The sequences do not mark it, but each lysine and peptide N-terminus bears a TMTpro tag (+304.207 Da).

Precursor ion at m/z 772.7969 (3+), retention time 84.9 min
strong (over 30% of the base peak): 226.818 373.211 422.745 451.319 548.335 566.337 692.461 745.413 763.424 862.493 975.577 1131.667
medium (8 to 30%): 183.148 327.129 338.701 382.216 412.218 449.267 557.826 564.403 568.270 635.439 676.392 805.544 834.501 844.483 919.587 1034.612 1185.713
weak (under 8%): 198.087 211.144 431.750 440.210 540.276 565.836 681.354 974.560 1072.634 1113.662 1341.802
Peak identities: y1 +K at 451.319; y2 +I at 564.403; y3 +A at 635.439; y4 +G at 692.461; y5 +L at 805.544; y7 +ND at 1034.612; y8 +P at 1131.667; y8^2 at 566.337; y10 +PI at 1341.802; b2 +GS at 449.267; b3 +V at 548.335; b4 +Q at 676.392; b5 +S at 763.424; b6 +V at 862.493; b7 +L at 975.577; b8 +P at 1072.634; b9 +I at 1185.713; y8-H2O at 1113.662; y8-NH3^2 at 557.826; b5-H2O at 745.413; b6-H2O at 844.483; a6 at 834.501; internal-LP-CO at 183.148; internal-LP at 211.144; internal-PND at 327.129; internal-IPND at 440.210; internal-PNDLGA at 568.270
First choice: GSVQSVLPIPNDLGAIK
Posterior probability: 98%
Modified residues: only the fixed ones | Precursor error: -0.9 ppm | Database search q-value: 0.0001 | Protein: Tail-specific protease (AZI86_17270, A0A150WEW0) | Neutral mass: 2315.369 Da

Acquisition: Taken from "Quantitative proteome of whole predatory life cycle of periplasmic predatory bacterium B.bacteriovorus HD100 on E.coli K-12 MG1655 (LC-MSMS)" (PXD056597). Biological source: Bdellovibrio bacteriovorus HD100. The sample: strain: HD100 and K-12 MG1655; material: cell pellet; genotype: wild type; medium: Ca/HEPES buffer. Proteins were proteolysed with trypsin. Acquired on Orbitrap Fusion Lumos.